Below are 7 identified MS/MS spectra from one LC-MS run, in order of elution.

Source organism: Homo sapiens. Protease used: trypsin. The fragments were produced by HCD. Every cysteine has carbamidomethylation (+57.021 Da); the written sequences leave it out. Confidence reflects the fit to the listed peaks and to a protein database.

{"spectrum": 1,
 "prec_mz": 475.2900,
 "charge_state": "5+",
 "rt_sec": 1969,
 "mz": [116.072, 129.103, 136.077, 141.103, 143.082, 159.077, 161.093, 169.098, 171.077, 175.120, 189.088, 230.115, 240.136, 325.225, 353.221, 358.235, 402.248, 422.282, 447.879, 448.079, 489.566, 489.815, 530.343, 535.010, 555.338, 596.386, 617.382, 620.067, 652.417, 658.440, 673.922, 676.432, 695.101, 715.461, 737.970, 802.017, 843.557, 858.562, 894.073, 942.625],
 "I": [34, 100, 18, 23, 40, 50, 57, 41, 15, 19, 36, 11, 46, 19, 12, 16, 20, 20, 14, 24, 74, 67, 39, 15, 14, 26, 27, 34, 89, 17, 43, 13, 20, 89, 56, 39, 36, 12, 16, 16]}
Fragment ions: 136.077 Y immonium, 141.103 int AP-CO, 143.082 int AA, 159.077 int TG, 161.093 a2, 169.098 int AP, 171.077 b2-H2O, 175.120 y1, 189.088 b2, 230.115 int TGA, 240.136 int APA, 353.221 int PAAI, 358.235 y6^2, 402.248 y3, 422.282 y7^2, 530.343 y4, 535.010 y13^3, 596.386 y15^3, 617.382 y10^2, 620.067 y16^3, 652.417 y17^3, 658.440 y5, 673.922 y11^2, 695.101 y19^3, 715.461 y6, 737.970 y12^2, 802.017 y13^2, 843.557 y7, 858.562 y14^2, 894.073 y15^2, 942.625 y8
First choice: TSTGAPAAIKKLYQVKGKKNIR (secure, 99%)
Monoisotopic mass: 2371.4063 Da

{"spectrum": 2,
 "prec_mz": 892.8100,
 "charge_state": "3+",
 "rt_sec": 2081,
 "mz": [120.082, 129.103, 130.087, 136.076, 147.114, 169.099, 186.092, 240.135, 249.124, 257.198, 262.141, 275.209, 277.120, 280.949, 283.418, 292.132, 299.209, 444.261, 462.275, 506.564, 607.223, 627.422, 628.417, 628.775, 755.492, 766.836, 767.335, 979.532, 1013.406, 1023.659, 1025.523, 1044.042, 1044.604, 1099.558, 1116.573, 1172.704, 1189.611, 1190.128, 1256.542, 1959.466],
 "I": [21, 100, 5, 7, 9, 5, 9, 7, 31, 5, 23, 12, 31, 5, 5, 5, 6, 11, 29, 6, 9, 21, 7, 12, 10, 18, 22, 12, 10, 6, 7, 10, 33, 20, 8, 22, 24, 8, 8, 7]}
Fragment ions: 120.082 F immonium, 129.103 y1-H2O, 130.087 y1-NH3, 136.076 Y immonium, 147.114 y1, 240.135 int APA, 257.198 y2-H2O, 275.209 y2, 299.209 b3, 444.261 b4-H2O, 462.275 b4, 627.422 y6, 1044.604 y11, 1099.558 y22-NH3^2, 1172.704 y12, 1189.611 y23^2
First choice: GLKYQ[Deamidated]EGGVESAFHKTSTGAPAAIKK (probable, 85%)
Monoisotopic mass: 2675.3919 Da

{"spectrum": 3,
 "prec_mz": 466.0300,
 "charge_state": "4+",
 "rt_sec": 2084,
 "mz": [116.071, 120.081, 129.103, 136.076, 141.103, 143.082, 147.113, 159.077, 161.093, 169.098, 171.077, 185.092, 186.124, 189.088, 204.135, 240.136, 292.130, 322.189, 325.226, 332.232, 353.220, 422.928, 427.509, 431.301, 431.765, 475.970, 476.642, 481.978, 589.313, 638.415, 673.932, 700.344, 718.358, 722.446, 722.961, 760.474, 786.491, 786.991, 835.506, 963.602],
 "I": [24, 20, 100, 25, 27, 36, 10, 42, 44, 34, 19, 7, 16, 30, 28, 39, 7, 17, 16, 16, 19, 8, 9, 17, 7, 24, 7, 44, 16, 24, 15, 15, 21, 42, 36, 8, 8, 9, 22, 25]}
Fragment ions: 129.103 y1-H2O, 136.076 Y immonium, 147.113 y1, 161.093 a2, 171.077 b2-H2O, 186.124 y2-H2O, 189.088 b2, 204.135 y2, 240.136 int APA, 332.232 y3, 353.220 int PAAI, 431.301 y4, 481.978 y13^3, 638.415 y11^2, 673.932 y12^2, 786.491 y15^2, 786.991 y15^2 isotope, 835.506 y7, 963.602 y8
First choice: TSTGAPAAIKKLYQVKGK (secure, 99%)
Monoisotopic mass: 1860.0833 Da

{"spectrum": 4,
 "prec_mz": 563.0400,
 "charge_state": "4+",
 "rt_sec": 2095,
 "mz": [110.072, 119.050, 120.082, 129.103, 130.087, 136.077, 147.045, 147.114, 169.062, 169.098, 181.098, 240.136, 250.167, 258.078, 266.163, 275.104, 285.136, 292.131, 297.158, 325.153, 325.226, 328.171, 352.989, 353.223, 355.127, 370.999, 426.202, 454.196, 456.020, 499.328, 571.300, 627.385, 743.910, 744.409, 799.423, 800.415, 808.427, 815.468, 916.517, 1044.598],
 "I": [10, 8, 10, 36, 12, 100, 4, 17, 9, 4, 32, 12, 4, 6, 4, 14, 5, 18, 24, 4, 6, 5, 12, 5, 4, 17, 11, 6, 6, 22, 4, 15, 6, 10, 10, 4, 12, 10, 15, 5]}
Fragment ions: 110.072 H immonium, 120.082 F immonium, 129.103 y1-H2O, 130.087 y1-NH3, 136.077 Y immonium, 147.114 y1, 169.098 int AP, 240.136 int APA, 250.167 y5^2, 266.163 int HK, 275.104 b2-NH3, 285.136 int FH, 292.131 b2, 297.158 int GAPA, 353.223 int PAAI, 499.328 y5, 627.385 y7, 743.910 y15^2, 744.409 y15^2 isotope, 799.423 y16-H2O^2, 808.427 y16^2, 815.468 y9, 916.517 y10
First choice: YQEGGVESAFHKTSTGAPAAIK (probable, 90%)
Monoisotopic mass: 2248.1124 Da

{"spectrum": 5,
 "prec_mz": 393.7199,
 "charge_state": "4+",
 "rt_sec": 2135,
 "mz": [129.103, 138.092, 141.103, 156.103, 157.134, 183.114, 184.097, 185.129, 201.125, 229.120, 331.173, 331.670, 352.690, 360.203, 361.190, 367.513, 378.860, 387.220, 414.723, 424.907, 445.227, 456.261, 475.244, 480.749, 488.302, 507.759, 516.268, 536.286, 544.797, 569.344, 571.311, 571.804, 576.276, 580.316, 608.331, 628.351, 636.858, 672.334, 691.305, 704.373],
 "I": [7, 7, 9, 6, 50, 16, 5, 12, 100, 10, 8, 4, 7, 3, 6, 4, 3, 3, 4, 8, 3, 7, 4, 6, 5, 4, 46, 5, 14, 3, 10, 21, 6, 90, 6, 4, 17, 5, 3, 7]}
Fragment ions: 129.103 y1-H2O, 157.134 int LA-CO, 185.129 int LA, 201.125 a2, 229.120 b2, 352.690 y6^2, 424.907 y11^3, 456.261 int AIRD, 536.286 y9-NH3^2, 544.797 y9^2, 571.311 y10-H2O^2, 571.804 y10-NH3^2, 580.316 y10^2, 628.351 y11-NH3^2, 636.858 y11^2, 704.373 y6
First choice: DLALAIRDSERQGK (probable, 90%)
Monoisotopic mass: 1570.8427 Da

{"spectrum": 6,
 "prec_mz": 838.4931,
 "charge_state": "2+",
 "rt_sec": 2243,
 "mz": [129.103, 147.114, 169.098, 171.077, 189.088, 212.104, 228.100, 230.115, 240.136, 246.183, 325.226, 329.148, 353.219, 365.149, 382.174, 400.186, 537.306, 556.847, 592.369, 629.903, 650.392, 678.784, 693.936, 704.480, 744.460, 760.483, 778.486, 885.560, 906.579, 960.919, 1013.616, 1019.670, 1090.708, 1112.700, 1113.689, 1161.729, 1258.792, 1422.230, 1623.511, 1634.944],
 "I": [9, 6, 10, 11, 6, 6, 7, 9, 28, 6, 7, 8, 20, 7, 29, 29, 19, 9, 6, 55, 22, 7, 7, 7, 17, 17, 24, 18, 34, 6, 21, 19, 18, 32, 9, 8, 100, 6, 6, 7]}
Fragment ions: 129.103 y1-H2O, 147.114 y1, 169.098 int AP, 171.077 b2-H2O, 189.088 b2, 212.104 int TGA-H2O, 230.115 int TGA, 240.136 int APA, 246.183 y2, 329.148 b4-H2O, 353.219 int PAAI, 400.186 b5-H2O, 537.306 y4, 629.903 y11^2, 650.392 y5, 693.936 y13^2, 744.460 y14^2, 778.486 y6, 906.579 y7, 1019.670 y8, 1090.708 y9, 1161.729 y10, 1258.792 y11
First choice: TSTGAPAAIKKLYQVK (secure, 99%)
Monoisotopic mass: 1674.9669 Da

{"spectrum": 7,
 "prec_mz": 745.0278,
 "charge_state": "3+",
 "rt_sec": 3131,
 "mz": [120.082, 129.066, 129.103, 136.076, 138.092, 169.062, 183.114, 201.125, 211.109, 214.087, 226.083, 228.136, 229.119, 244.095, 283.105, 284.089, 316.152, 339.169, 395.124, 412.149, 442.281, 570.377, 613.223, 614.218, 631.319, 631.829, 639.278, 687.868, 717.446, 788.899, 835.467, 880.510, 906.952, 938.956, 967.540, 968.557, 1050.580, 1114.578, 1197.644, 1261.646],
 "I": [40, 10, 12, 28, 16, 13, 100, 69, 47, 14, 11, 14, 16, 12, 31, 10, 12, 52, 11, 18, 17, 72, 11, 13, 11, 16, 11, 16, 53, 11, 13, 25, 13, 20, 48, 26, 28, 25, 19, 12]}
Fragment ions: 120.082 F immonium, 129.103 y1-H2O, 136.076 Y immonium, 201.125 a2, 211.109 b2-H2O, 226.083 int NE-H2O, 228.136 int VQ, 229.119 b2, 244.095 int NE, 316.152 int SDL, 339.169 b3-H2O, 570.377 y5, 631.319 y10^2, 639.278 b6-H2O, 687.868 y11^2, 717.446 y6, 788.899 y13^2, 880.510 y7, 906.952 y16-CH4SO^2, 938.956 y16^2, 967.540 y8, 1050.580 y9-CH4SO, 1114.578 y9, 1197.644 y10-CH4SO, 1261.646 y10
First choice: EVQGNESDLFM[Oxidation]SYFPRGLK (secure, 99%)
Monoisotopic mass: 2232.0521 Da